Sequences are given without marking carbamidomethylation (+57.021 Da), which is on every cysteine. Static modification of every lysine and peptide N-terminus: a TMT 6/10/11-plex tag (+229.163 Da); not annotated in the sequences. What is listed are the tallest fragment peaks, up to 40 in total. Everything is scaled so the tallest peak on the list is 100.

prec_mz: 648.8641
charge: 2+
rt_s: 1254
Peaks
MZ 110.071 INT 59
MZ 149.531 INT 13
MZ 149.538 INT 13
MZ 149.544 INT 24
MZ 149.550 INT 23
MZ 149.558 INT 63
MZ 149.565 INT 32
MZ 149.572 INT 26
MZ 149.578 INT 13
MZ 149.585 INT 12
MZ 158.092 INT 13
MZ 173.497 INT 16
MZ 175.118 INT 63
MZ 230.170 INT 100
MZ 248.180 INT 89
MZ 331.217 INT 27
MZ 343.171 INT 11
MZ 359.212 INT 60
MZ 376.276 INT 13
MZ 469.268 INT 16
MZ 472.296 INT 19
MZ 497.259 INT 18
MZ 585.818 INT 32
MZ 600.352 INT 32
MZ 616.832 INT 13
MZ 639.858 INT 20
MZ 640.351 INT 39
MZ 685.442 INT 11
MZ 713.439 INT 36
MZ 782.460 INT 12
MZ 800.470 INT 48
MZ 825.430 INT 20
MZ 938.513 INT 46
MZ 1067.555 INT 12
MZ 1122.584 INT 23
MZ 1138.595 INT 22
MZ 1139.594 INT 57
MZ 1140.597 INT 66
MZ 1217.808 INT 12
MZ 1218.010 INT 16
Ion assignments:
110.071 H immonium
158.092 y1-NH3
175.118 y1
230.170 whole tag
331.217 a1
343.171 y3-NH3
359.212 b1
469.268 b6++
472.296 b2
497.259 y4
600.352 b3
639.858 p-H2O++
640.351 p-NH3++
685.442 a4
713.439 b4
782.460 b5-H2O
800.470 b5
825.430 y7
938.513 y8
Interpretation: EIQLSHANR (prob. 0.99)
Modified residues: only the fixed ones
Molecular formula: C52[13C]4H94N17[15N]O17
Error: -1.0 ppm
Explained intensity: 53%
Cleavages seen: 7 of 8
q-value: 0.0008
Termini: one end was not made by the enzyme
Residues the ladder does not order: A7-N8

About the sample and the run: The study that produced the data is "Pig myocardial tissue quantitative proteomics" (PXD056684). Source species: Sus scrofa domesticus. Experimental condition: strain: Large White; material: myocardial tissue. Protease for the digest: trypsin. Which instrument and fragmentation? Orbitrap Fusion and HCD.